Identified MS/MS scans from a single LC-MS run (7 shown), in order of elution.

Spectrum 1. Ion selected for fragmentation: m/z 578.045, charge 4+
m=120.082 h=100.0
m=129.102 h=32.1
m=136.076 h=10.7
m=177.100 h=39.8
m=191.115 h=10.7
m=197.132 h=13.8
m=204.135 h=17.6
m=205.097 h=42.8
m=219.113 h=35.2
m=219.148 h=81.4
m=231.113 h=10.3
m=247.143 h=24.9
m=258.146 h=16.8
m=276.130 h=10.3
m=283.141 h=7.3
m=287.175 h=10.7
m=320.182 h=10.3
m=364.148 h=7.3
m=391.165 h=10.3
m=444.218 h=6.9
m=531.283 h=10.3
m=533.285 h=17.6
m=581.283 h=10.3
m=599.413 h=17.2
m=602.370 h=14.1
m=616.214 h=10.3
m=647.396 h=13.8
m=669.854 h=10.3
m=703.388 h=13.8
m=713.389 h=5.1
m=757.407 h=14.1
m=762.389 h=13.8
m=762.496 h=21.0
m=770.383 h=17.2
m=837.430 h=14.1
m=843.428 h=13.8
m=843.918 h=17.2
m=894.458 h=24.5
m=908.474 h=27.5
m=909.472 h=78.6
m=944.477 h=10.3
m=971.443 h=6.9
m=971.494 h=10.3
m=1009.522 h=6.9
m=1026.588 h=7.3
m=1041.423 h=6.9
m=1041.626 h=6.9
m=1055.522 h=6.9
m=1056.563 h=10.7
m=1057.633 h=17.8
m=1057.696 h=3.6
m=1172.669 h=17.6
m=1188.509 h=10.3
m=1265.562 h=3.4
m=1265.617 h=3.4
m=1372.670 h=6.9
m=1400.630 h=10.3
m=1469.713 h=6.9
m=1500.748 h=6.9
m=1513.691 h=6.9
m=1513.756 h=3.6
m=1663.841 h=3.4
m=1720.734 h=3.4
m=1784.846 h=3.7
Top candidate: GFAFVTFDDHDSVDRIVIQK
Confidence in the match: 0.90
Also possible: none
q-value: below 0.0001
Residues the ladder does not order: G1-F2, F4-V5, D8-H10, S12-K20
Explained peaks:
y9: 1057.63
y10: 1172.67
y14^2+: 843.92
y15^2+: 894.46
b2: 205.10
b3: 276.13
b7: 770.38
y1-18: 129.10
y2-17: 258.15
a2: 177.10
int(TFD): 364.15
imm. F: 120.08

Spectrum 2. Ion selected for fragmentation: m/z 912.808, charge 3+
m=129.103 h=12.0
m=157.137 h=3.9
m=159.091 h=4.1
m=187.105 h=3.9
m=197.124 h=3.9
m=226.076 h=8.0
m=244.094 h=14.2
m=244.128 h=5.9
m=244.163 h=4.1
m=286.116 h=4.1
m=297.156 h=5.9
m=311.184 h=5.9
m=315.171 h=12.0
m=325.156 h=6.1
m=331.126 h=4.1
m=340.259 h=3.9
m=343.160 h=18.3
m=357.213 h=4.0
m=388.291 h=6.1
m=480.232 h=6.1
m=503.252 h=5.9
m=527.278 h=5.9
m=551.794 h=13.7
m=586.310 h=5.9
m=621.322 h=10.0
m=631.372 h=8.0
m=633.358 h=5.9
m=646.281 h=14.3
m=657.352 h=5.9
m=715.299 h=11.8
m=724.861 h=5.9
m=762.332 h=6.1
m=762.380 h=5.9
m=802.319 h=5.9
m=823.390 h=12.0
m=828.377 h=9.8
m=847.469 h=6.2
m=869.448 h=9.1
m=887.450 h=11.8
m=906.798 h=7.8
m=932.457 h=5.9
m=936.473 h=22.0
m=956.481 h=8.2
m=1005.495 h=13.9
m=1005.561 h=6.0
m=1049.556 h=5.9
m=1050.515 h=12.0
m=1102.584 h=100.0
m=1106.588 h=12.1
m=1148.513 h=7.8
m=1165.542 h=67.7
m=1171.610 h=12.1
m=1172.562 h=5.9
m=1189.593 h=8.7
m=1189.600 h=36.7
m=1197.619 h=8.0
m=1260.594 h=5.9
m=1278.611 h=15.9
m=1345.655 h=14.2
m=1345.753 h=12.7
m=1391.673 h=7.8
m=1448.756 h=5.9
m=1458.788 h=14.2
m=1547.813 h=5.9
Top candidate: (+42.01)-SNVSDTKLYDILGVSPSASENELKK
Confidence in the match: 0.99
Also possible: none
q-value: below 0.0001
Residues the ladder does not order: S1-N2, S4-L8, L12-G13, P16-A18, S19-E20, N21-E22, L23-K25
Explained peaks:
y3: 388.29
y5: 631.37
y7: 847.47
y10: 1102.58
y10^2+: 551.79
y11: 1189.60
y14: 1458.79
y22^2+: 1197.62
b2: 244.09
b3: 343.16
b8: 887.45
b9: 1050.52
b10: 1165.54
b11: 1278.61
b13: 1448.76
b13^2+: 724.86
b14: 1547.81
y1-18: 129.10
y11-18: 1171.61
y11-17: 1172.56
y11-18^2+: 586.31
b3-18: 325.16
b8-18: 869.45
b10-17: 1148.51
b11-18: 1260.59
b18-18^2+: 936.47
a3: 315.17
prec-18^3+: 906.80
int(GVS): 244.13
int(SEN): 331.13
int(LGVS): 357.21

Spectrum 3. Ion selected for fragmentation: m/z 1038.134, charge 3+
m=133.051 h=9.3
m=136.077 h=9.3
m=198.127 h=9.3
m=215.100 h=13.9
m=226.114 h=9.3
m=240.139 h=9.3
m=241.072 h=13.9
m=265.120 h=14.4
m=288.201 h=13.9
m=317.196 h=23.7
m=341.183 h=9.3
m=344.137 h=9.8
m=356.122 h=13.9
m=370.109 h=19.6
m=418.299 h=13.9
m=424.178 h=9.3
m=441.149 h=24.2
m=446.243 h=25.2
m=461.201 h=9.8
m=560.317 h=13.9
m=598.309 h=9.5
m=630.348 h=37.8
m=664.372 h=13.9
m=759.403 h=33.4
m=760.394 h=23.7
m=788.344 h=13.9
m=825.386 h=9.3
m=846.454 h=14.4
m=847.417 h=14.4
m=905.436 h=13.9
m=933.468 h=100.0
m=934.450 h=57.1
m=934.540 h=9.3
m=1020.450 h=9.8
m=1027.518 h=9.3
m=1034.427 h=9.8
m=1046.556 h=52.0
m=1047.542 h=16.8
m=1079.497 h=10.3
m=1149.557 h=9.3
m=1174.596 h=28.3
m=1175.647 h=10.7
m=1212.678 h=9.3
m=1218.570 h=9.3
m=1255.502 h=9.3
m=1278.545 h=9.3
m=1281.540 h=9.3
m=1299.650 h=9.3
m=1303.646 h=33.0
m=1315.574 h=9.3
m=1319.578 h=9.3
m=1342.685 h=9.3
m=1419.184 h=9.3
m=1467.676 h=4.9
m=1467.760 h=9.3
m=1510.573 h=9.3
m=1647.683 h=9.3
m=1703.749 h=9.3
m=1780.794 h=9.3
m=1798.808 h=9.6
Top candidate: VDEFPLC(+57.02)AHM(+15.99)VSDEYEQLSSEALEAAR
Confidence in the match: 0.90
Also possible: none
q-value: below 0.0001
Residues the ladder does not order: V1-D2, E3-V11, S12-Y15, A22-L23, A25-R27
Explained peaks:
y3: 317.20
y4: 446.24
y6: 630.35
y7: 759.40
y9: 933.47
y10: 1046.56
y11: 1174.60
y12: 1303.65
b2: 215.10
b11: 1315.57
y16-17: 1780.79
imm. Y: 136.08

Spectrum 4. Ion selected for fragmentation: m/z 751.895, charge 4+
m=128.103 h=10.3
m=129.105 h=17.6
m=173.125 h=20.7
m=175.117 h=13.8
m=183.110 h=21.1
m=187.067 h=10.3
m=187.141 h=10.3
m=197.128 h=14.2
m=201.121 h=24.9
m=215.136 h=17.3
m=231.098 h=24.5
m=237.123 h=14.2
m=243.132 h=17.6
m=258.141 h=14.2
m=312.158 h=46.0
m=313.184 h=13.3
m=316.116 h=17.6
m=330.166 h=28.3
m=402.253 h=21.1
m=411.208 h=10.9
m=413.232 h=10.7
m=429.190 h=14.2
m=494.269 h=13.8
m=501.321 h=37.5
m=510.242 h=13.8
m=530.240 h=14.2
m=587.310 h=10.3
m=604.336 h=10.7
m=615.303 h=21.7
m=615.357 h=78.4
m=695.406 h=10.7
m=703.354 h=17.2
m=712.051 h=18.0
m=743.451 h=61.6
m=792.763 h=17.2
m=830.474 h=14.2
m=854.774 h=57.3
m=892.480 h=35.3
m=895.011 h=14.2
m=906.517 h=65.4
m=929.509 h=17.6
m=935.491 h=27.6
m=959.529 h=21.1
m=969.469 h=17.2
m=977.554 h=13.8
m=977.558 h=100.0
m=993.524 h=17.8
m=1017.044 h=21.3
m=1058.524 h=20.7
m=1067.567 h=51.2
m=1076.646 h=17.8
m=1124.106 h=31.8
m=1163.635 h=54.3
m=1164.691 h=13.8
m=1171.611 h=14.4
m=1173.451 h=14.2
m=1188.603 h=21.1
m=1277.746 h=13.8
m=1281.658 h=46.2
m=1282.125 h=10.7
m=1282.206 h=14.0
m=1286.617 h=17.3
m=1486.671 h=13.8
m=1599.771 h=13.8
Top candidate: VTELGEELTDEERNLLSVAYKNVVGAR
Confidence in the match: 0.99
Also possible: none
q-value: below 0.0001
Residues the ladder does not order: V1-T2, G5-E6, R13-N14, S17-V18, V24-A26
Explained peaks:
y1: 175.12
y4: 402.25
y5: 501.32
y6: 615.36
y7: 743.45
y8: 906.52
y9: 977.55
y11: 1163.64
y13^2+: 695.41
y15^2+: 830.47
y16^2+: 895.01
y17^2+: 959.53
y18^2+: 1017.04
y19^2+: 1067.57
y19^3+: 712.05
y20^2+: 1124.11
y21^3+: 792.76
y23^2+: 1281.66
y23^3+: 854.77
y24^3+: 892.48
y25^3+: 935.49
b2: 201.12
b3: 330.17
b2-18: 183.11
b3-18: 312.16
int(TE): 231.10
int(EL): 243.13
int(GEE): 316.12

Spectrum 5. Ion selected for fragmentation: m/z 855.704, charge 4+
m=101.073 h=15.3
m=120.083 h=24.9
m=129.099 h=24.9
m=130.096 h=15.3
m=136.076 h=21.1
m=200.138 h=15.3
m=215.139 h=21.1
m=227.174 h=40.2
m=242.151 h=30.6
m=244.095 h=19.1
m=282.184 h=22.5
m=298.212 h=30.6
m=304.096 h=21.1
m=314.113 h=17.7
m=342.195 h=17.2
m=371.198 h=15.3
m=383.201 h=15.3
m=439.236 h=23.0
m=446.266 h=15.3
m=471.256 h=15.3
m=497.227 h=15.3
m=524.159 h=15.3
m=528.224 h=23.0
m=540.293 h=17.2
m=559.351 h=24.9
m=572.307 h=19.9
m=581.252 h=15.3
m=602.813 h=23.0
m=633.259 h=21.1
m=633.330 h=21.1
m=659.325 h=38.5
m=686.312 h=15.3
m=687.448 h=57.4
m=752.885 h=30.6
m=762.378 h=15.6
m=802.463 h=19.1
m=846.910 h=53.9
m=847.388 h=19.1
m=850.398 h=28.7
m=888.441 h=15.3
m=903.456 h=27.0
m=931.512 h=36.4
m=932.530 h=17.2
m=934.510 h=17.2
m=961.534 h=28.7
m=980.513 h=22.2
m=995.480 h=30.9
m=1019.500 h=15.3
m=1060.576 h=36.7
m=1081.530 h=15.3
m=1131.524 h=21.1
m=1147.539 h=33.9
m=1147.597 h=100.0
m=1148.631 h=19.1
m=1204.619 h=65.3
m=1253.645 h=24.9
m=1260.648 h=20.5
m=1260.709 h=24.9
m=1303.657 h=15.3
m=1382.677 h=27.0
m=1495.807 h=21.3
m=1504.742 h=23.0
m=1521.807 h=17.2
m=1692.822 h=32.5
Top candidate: ILQDYKSLQDIIAILGMDELSEEDKLTVAR
Confidence in the match: 0.90
Also possible: none
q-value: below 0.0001
Residues the ladder does not order: Q3-Y5, K6-L8, Q9-D10, I11-I14, G16-M17, D18-L20, T27-R30
Explained peaks:
y4: 446.27
y5: 559.35
y6: 687.45
y7: 802.46
y8: 931.51
y9: 1060.58
y10: 1147.60
y10^3+: 383.20
y13: 1504.74
y13^2+: 752.89
y15: 1692.82
y15^2+: 846.91
y16^2+: 903.46
b2: 227.17
b5: 633.33
b8: 961.53
b10: 1204.62
b10^2+: 602.81
int(LT): 215.14
int(LQ): 242.15
int(QD): 244.10
int(IIA): 298.21
int(GMD): 304.10
imm. Y: 136.08

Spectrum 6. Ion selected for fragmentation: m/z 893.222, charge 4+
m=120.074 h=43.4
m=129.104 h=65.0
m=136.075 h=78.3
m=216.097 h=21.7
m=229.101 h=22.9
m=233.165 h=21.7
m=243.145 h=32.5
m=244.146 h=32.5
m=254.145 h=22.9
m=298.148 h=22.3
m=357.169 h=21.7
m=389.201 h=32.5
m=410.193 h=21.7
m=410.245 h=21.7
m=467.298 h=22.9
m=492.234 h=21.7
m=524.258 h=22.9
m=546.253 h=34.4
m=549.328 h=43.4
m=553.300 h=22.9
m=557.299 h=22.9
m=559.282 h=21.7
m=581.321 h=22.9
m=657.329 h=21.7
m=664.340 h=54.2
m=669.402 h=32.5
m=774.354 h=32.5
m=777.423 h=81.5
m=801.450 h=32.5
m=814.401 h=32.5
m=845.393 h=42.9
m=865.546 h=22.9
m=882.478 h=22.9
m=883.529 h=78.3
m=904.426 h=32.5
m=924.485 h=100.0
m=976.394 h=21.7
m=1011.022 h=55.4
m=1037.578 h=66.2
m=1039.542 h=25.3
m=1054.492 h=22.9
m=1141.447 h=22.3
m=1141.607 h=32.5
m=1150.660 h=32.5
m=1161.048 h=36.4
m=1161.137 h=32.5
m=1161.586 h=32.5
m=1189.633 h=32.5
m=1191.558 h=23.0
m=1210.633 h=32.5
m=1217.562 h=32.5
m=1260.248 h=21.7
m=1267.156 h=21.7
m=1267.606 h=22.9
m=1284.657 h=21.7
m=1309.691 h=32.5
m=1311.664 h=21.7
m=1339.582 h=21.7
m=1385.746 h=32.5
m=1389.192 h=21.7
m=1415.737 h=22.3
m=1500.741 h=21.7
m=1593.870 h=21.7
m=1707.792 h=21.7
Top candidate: ARVALTGLTVAEYFRDQEGQDVLLFIDNIFR
Confidence in the match: 0.90
Also possible: none
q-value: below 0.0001
Residues the ladder does not order: A1-G7, L8-T9, V10-D16, Q17-E18, Q20-V22, D27-R31
Explained peaks:
y5: 664.34
y6: 777.42
y7: 924.49
y8: 1037.58
y9: 1150.66
b7: 669.40
b9: 883.53
b16^2+: 882.48
b18^2+: 1011.02
b19^2+: 1039.54
b23^2+: 1267.16
imm. Y: 136.08

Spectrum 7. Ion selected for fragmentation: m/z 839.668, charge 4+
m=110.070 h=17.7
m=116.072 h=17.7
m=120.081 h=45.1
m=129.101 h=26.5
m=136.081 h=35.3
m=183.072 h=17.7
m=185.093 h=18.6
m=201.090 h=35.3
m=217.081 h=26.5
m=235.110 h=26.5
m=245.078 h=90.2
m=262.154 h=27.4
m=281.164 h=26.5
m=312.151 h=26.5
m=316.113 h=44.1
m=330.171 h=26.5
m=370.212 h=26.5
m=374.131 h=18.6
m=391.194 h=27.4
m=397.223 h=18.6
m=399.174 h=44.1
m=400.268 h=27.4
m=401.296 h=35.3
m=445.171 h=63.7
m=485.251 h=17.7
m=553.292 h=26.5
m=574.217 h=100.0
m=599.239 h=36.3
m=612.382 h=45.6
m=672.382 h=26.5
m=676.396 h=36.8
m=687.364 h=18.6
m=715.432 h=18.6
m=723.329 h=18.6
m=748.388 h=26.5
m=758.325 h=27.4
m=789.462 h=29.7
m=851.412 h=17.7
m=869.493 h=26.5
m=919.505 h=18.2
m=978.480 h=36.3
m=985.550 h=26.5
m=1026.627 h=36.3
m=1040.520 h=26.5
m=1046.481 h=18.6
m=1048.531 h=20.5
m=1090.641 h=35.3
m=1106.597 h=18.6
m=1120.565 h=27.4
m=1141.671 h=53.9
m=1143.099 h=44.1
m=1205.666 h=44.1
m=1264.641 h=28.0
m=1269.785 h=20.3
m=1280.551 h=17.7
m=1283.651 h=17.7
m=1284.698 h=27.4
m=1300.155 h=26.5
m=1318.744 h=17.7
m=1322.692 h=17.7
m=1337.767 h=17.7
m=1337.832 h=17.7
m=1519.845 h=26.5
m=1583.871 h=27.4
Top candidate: (-17.03)-QAFDEAIAELDTLNEESYKDSTLIM(+15.99)QLLR
Confidence in the match: 0.90
Also possible: none
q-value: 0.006
Residues the ladder does not order: Q1-D4, A6-I7, A8-L13, N14-E16, S17-K19, S21-L23, I24-R29
Explained peaks:
y6: 789.46
y9: 1090.64
y10: 1205.67
y13: 1583.87
y16^2+: 978.48
b4: 445.17
b5: 574.22
b7: 758.33
y5-64: 612.38
y9-64: 1026.63
y13-64: 1519.85
int(DEA): 316.11
imm. F: 120.08

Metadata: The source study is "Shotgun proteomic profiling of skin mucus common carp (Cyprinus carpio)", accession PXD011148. organism=Cyprinus carpio. Sample details: material: skin mucus; treatment: Ichthyophthirius multifiliis exposure by cohabitation; time: 9 days post-exposure; group: exposed 9 days. Proteins were subjected to digestion with trypsin. Spectrometer: TripleTOF 5600.